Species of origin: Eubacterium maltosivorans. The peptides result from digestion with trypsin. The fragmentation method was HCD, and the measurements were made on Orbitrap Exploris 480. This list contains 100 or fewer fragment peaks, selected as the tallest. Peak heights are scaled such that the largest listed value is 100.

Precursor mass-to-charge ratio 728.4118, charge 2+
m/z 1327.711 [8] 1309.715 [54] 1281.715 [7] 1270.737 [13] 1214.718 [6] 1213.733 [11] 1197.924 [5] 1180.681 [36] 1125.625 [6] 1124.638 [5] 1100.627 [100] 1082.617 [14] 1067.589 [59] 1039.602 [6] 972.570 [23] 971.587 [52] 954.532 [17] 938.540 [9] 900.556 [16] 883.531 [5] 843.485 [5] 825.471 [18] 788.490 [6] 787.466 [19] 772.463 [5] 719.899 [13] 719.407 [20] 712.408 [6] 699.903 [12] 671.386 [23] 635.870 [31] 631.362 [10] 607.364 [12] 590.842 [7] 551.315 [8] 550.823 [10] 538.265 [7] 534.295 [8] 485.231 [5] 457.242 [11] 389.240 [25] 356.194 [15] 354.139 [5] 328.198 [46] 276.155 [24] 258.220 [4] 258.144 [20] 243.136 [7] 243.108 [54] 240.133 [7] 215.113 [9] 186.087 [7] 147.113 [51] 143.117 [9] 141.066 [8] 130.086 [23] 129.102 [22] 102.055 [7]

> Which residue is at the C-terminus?
K, lysine.

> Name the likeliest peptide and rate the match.
GGAGIEALRLELEK, probability 0.99

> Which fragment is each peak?
147.113 -> y1, 276.155 -> y2, 389.240 -> y3, 631.362 -> y5, 787.466 -> y6, 900.556 -> y7, 971.587 -> y8, 1100.627 -> y9, 550.823 -> y9 2+, 1213.733 -> y10, 607.364 -> y10 2+, 1270.737 -> y11, 635.870 -> y11 2+, 671.386 -> y12 2+, 699.903 -> y13 2+, 186.087 -> b3, 243.108 -> b4, 356.194 -> b5, 485.231 -> b6, 825.471 -> b9, 938.540 -> b10, 1067.589 -> b11, 534.295 -> b11 2+, 1180.681 -> b12, 590.842 -> b12 2+, 1309.715 -> b13, 129.102 -> y1-H2O, 130.086 -> y1-NH3, 258.144 -> y2-H2O, 883.531 -> y7-NH3, 1082.617 -> y9-H2O, 538.265 -> b7-H2O, 215.113 -> a4, 328.198 -> a5, 457.242 -> a6, 1281.715 -> a13, 719.407 -> prec-H2O 2+, 719.899 -> prec-NH3 2+, 243.136 -> IE internal, 102.055 -> imm(E)

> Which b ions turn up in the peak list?
b3, b4, b5, b6, b9, b10, b11, b12 and b13.

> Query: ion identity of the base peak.
m/z 1100.627, ion y9, the last 9 residues (EALRLELEK), charge 1+.

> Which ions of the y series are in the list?
y1, y2, y3, y5, y6, y7, y8, y9, y10, y11, y12 and y13.